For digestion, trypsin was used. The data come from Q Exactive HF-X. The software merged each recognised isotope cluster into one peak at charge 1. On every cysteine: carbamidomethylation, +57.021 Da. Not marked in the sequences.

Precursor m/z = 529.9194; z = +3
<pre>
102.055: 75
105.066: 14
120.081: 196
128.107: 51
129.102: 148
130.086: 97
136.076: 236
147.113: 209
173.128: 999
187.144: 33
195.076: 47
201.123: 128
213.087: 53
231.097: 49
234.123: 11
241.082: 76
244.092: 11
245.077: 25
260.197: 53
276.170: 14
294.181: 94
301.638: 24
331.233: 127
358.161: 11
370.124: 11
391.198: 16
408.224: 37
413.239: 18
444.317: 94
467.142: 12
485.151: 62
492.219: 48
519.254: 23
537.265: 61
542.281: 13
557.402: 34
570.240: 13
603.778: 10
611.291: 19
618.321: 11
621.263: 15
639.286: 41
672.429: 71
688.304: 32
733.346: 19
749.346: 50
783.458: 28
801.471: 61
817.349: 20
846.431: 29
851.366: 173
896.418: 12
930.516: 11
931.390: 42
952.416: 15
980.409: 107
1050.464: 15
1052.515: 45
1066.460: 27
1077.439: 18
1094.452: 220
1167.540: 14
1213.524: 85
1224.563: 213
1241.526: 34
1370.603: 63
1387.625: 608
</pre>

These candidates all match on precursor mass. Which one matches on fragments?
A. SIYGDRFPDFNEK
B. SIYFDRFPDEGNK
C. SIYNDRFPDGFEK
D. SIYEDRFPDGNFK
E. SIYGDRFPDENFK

E. Count the b and y ions that match: 9 for A, 4 for B, 6 for C, 6 for D and 11 for E.

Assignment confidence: 0.99
Peak annotations:
- imm. E, 102.06
- imm. F, 120.08
- y1-H2O, 129.10
- y1-NH3, 130.09
- imm. Y, 136.08
- y1, 147.11
- a2, 173.13
- b2, 201.12
- PD internal, 213.09
- EN internal, 244.09
- DE internal, 245.08
- y2-H2O, 276.17
- y2, 294.18
- y3-NH3, 391.20
- y3, 408.22
- YGDR internal, 492.22
- y4-H2O, 519.25
- y4, 537.27
- y10-H2O 2+, 603.78
- y6, 749.35
- y7, 896.42
- y8, 1052.52
- y9, 1167.54
- y10, 1224.56
- y11-NH3, 1370.60
- y11, 1387.63